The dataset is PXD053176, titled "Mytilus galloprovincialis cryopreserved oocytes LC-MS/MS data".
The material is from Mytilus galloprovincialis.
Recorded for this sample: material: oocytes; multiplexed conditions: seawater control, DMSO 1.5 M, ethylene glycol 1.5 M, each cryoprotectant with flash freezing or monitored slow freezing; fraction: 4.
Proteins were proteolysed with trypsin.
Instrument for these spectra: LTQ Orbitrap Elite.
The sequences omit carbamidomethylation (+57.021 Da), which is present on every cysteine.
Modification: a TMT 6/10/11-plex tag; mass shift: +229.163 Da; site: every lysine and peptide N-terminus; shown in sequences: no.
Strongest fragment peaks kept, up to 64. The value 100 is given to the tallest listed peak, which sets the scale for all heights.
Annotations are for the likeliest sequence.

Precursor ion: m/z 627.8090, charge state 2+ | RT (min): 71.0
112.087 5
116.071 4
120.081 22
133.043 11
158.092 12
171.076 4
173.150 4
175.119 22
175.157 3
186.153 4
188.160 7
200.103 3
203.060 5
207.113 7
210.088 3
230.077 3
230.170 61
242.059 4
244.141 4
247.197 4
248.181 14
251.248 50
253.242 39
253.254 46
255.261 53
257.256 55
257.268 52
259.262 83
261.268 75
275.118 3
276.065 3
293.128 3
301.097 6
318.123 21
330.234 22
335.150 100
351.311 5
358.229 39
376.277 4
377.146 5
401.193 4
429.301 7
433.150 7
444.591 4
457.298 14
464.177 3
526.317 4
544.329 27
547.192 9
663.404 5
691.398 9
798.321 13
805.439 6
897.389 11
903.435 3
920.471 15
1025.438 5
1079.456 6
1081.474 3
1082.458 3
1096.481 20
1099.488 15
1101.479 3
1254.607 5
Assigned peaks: 175.119 (y1 +R), 335.150 (y2 +C), 798.321 (y6), 897.389 (y7 +V), 358.229 (b1 +Q), 457.298 (b2 +V), 544.329 (b3 +S), 691.398 (b4 +F), 805.439 (b5 +N), 920.471 (b6 +D), 158.092 (y1-17), 318.123 (y2-17), 433.150 (y3-17), 547.192 (y4-17), 526.317 (b3-18), 903.435 (b6-17), 330.234 (a1), 429.301 (a2), 663.404 (a4), 1254.607 (precursor), 377.146 (int. FND), 464.177 (int. SFND), 112.087 (imm(R-17)), 120.081 (imm(F)), 133.043 (imm(C(cam))), 230.170 (tag ion)
Top candidate: QVSFNDCR
Chance of being right: 99%
Mods: only the fixed ones
Molecular formula: C49[13C]4H84N15[15N]O17S
Calculated monoisotopic mass: 1253.6026 Da
Precursor error: +0.7 ppm
Intensity explained: 43%
Bonds covered: 7 of 7